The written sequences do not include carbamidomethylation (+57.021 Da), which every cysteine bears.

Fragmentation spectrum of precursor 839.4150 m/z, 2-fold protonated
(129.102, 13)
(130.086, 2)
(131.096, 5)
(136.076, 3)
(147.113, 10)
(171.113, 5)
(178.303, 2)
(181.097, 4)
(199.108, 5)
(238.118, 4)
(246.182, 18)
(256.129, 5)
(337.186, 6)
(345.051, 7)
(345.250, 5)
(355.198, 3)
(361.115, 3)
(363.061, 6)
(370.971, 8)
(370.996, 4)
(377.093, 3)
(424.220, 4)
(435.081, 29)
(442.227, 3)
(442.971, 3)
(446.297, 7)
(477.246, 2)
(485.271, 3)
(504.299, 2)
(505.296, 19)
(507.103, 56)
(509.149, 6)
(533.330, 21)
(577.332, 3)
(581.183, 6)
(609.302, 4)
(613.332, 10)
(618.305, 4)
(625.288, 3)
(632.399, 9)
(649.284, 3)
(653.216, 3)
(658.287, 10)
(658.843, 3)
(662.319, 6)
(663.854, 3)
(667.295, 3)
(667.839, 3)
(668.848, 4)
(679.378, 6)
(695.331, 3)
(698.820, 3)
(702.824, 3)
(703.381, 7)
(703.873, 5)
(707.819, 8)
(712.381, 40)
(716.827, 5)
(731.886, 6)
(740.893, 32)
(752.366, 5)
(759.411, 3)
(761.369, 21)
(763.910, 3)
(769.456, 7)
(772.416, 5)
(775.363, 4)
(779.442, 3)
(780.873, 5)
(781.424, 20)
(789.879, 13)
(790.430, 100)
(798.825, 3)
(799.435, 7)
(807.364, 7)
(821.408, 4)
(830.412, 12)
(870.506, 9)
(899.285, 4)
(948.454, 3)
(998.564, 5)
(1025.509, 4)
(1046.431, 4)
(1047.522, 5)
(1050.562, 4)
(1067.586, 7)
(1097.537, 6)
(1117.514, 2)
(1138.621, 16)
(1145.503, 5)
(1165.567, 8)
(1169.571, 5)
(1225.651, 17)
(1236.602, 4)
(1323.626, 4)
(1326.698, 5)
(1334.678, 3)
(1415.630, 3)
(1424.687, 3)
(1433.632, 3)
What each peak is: y1 147.113, y2 246.182, y3 345.250, y4 446.297, y5 533.330, y6 632.399, y7 769.456, y8 870.506, y9 998.564, y10 1165.567, y11 1236.602, y12 1323.626, y12++ 662.319, y13 1424.687, y14++ 761.369, y15++ 789.879, b4 355.198, b5 442.227, b10 1046.431, b11 1145.503, b13++ 667.295, b14++ 716.827, y1-NH3 130.086, y10-H3PO4 1067.586, y11-H3PO4 1138.621, y12-H3PO4 1225.651, y12-H3PO4++ 613.332, y13-H3PO4 1326.698, y13-H3PO4++ 663.854, y14-H3PO4++ 712.381, y14-H2O++ 752.366, y15-H3PO4++ 740.893, y15-H2O++ 780.873, b4-H2O 337.186, b5-H2O 424.220, b10-H3PO4 948.454, b11-H3PO4 1047.522, b13-H3PO4++ 618.305, b13-H2O++ 658.287, b14-H3PO4 1334.678, b14-NH3 1415.630, b14-H3PO4++ 667.839, b14-H2O++ 707.819, a2 129.102, a11 1117.514, precursor-H3PO4++ 790.430, precursor-H2O++ 830.412, int(PT-CO) 171.113, int(PT-H2O) 181.097, int(PT) 199.108, int(GPT-H2O) 238.118, int(GPT) 256.129
Leading candidate: VGPTSAS(ph)QTHVSTVVK 0.99
Chemical formula: C68H117N20O27P | Theoretical neutral mass: 1676.8135 Da | Mass error: +1.2 ppm | Order taken from the database: none

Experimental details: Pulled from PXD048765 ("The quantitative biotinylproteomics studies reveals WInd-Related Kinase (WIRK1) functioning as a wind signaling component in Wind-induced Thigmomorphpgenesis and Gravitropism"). Derived from Arabidopsis thaliana. Conditions of this sample: material: aerial parts; treatment: wind 4 m/s for 5 min; genotype: MKK1-TurboID transgenic. Recorded on Orbitrap Fusion Lumos.